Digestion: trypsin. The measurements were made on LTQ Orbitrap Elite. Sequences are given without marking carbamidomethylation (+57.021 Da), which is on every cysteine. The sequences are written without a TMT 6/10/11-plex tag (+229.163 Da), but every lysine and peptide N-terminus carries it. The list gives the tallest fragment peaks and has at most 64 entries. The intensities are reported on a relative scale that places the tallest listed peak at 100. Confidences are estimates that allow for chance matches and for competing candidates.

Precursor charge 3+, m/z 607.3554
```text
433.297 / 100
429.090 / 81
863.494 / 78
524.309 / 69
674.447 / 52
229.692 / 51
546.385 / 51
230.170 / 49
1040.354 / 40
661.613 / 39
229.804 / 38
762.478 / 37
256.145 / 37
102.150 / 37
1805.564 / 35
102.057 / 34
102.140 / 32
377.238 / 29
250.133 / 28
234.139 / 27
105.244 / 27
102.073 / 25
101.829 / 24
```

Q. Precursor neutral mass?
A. In daltons, 1819.044, from (m/z − 1.00728) × 3.

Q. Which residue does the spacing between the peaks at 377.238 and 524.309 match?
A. Measured gap 147.071 versus residue mass 147.068: a match to phenylalanine (F).

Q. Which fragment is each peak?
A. 433.297 y2, 546.385 y3, 674.447 y4, 377.238 b1, 524.309 b2, 863.494 b5, 102.057 imm(E), 230.170 tag ion

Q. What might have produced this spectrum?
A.
- FFPLEPWQIGK - 99%

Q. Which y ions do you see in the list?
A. y2, y3 and y4.